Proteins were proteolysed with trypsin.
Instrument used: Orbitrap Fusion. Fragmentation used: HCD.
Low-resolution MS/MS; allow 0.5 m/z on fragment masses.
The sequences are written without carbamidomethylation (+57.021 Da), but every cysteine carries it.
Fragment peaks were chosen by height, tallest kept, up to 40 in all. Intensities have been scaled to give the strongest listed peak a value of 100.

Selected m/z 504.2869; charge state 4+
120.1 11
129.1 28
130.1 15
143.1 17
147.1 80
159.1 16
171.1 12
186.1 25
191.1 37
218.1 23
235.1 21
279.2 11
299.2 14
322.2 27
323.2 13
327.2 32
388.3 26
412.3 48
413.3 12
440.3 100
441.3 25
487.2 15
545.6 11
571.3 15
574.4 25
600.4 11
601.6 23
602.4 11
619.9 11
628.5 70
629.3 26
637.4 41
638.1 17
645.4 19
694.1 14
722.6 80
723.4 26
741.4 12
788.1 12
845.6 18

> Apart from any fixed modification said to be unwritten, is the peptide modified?
No, none.

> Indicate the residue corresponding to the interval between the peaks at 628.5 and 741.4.
gap=112.9; residue=leucine or isoleucine (L/I); residue mass=113.1

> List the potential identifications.
#1 RGLIMGLANDKSLAWGIAK: very strong, 99%

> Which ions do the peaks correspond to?
129.1  a1 or y1-H2O
147.1  y1
159.1  immonium W
186.1  a2
218.1  y2
299.2  a3
327.2  b3
388.3  y4
412.3  a4
440.3  b4
441.3  b4 13C
487.2  y9^2
571.3  b5
574.4  y5
628.5  b6
629.3  b6 13C
637.4  y12^2
645.4  y6
694.1  y13^2
722.6  y14^2
741.4  b7
788.1  y15^2
845.6  y8

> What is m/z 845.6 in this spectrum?
The m/z 845.6 peak is y8, meaning the last 8 residues (SLAWGIAK), charge 1+.

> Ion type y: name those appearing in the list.
y1, y2, y4, y5, y6, y8, y9, y12, y13, y14 and y15.

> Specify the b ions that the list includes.
b3, b4, b5, b6 and b7.